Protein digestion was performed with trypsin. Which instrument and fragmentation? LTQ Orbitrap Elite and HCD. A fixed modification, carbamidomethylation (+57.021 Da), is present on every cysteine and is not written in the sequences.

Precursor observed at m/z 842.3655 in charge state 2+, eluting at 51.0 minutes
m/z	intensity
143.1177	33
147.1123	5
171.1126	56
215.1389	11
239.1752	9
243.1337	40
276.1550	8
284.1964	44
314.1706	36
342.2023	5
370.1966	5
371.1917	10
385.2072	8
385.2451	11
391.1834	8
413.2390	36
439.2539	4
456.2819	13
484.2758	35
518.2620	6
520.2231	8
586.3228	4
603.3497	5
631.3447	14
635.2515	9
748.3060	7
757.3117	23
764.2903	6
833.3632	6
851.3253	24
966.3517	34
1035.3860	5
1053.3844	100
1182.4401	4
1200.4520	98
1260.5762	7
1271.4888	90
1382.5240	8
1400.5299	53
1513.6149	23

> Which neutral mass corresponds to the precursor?
M = (m/z − 1.00728) × 2 = 1682.716 Da.

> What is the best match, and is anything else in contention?
AVLEAFSDSEDEDEK (confidence 0.99)

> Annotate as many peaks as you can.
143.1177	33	a(2)
147.1123	5	y(1)
171.1126	56	b(2)
215.1389	11	int LE-CO
239.1752	9	n/a
243.1337	40	int LE
276.1550	8	y(2)
284.1964	44	b(3)
314.1706	36	int LEA
342.2023	5	int VLE
370.1966	5	n/a
371.1917	10	n/a
385.2072	8	n/a
385.2451	11	a(4)
391.1834	8	y(3)
413.2390	36	b(4)
439.2539	4	n/a
456.2819	13	a(5)
484.2758	35	b(5)
518.2620	6	n/a
520.2231	8	y(4)
586.3228	4	n/a
603.3497	5	a(6)
631.3447	14	b(6)
635.2515	9	y(5)
748.3060	7	y(13)-H2O++
757.3117	23	y(13)++
764.2903	6	y(6)
833.3632	6	precursor-H2O++
851.3253	24	y(7)
966.3517	34	y(8)
1035.3860	5	n/a
1053.3844	100	y(9)
1182.4401	4	y(10)-H2O
1200.4520	98	y(10)
1260.5762	7	n/a
1271.4888	90	y(11)
1382.5240	8	y(12)-H2O
1400.5299	53	y(12)
1513.6149	23	y(13)

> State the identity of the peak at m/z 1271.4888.
You are looking at y(11) at m/z 1271.4888, which corresponds to the last 11 residues (AFSDSEDEDEK), charge 1+.

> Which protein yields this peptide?
Pre-mRNA-splicing factor cwf28 (cwf28, O43031), residues 5 to 19.